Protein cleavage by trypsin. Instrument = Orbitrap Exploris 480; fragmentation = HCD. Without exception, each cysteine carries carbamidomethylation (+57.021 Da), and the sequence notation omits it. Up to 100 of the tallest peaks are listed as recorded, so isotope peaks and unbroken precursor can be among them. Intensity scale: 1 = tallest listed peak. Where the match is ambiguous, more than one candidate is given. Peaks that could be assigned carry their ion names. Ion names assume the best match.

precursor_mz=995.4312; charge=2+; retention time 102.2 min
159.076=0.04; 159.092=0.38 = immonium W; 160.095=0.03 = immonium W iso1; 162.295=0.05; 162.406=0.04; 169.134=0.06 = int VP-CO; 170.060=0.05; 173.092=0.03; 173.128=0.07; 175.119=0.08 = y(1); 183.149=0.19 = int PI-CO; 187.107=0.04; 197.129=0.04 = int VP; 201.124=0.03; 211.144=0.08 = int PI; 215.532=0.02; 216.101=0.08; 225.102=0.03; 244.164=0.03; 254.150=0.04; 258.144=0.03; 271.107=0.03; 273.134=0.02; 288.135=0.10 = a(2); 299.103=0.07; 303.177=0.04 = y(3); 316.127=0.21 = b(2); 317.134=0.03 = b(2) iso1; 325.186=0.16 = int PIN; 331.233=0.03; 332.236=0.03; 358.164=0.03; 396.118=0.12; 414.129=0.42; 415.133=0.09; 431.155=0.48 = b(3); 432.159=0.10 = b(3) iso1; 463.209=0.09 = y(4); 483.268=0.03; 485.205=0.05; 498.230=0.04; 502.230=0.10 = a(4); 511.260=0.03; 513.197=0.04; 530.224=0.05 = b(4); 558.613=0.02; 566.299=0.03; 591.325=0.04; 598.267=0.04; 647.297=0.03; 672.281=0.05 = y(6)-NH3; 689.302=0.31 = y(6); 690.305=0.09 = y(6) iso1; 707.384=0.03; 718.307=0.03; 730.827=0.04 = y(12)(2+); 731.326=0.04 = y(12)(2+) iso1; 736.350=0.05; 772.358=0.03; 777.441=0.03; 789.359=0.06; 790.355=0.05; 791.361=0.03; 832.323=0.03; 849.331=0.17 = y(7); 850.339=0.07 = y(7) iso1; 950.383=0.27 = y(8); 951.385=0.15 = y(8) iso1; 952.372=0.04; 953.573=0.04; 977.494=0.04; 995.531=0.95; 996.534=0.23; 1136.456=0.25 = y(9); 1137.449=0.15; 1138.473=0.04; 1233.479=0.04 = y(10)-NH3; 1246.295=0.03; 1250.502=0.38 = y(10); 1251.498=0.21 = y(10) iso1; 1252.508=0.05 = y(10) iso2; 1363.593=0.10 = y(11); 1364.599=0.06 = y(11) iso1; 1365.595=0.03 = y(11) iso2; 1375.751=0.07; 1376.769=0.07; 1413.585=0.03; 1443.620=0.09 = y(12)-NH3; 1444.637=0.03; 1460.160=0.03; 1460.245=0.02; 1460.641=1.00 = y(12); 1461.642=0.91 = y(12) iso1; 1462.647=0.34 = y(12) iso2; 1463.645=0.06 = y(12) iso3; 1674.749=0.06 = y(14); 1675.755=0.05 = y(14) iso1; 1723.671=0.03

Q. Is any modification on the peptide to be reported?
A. Modifications to report: none.

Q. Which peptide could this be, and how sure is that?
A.
1. WEDVPINWTCPECGAR | confident